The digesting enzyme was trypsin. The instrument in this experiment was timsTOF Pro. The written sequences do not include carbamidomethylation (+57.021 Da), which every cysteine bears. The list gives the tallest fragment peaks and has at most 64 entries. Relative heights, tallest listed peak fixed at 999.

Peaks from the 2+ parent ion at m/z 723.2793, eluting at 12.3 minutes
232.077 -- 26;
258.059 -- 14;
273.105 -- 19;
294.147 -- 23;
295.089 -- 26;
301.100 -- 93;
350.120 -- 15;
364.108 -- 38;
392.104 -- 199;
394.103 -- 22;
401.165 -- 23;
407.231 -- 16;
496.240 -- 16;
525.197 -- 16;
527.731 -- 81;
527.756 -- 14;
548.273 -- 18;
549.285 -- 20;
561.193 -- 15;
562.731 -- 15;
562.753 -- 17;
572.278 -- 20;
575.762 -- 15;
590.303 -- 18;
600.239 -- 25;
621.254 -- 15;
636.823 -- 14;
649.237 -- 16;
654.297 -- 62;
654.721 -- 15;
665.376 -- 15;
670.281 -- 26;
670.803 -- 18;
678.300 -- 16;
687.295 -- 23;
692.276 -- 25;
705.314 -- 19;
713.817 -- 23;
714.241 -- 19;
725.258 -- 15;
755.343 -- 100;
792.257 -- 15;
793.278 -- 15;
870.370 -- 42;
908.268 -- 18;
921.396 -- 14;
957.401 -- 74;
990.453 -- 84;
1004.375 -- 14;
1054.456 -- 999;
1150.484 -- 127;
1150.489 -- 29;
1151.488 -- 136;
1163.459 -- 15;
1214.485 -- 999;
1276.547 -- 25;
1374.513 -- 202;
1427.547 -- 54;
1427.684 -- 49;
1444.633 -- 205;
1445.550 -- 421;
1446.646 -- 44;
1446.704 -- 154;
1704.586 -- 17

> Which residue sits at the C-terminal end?
That is lysine (K).

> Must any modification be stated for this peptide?
Yes. What should be reported: oxidation on M11.

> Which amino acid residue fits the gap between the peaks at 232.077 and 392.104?
Taking the difference yields 160.027, in agreement with cysteine (C) with carbamidomethylation, residue mass 160.031.

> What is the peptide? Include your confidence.
ACCPSDTCSLM(+15.99)K, 0.99

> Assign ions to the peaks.
b2 232.077, y2 294.147, a3 364.108, b3 392.104, internal PSDT 401.165, y3 407.231, y9++ 527.731, internal PSDTC 561.193, y5 654.297, y6 755.343, b7 792.257, y7 870.370, y8 957.401, y9-CH4SO 990.453, y9 1054.456, y10-CH4SO 1150.489, y10 1214.485, y11 1374.513, p 1445.550

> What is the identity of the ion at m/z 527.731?
For m/z 527.731, the assignment is y9++: the last 9 residues (PSDTCSLMK), charge 2+.